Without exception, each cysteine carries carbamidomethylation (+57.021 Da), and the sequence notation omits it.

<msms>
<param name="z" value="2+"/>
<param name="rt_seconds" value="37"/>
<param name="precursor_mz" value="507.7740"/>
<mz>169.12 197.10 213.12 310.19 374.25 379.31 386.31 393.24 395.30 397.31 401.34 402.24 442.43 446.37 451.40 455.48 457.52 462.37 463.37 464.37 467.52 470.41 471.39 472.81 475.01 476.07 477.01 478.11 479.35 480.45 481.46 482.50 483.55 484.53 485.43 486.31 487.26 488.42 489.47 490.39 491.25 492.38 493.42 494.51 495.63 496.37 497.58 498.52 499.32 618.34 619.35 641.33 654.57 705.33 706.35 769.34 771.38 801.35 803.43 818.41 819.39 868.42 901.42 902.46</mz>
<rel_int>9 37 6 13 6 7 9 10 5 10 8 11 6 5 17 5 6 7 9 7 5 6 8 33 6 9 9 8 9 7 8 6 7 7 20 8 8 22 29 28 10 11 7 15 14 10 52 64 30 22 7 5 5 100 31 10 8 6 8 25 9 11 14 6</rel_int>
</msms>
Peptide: unassigned
Precursor neutral mass: 1013.533 Da

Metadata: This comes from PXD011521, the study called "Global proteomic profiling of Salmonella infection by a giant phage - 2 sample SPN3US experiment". Proteins were digested with trypsin. Instrument = LTQ Orbitrap Velos. Fragments were measured at unit resolution, so match them within 0.5 m/z.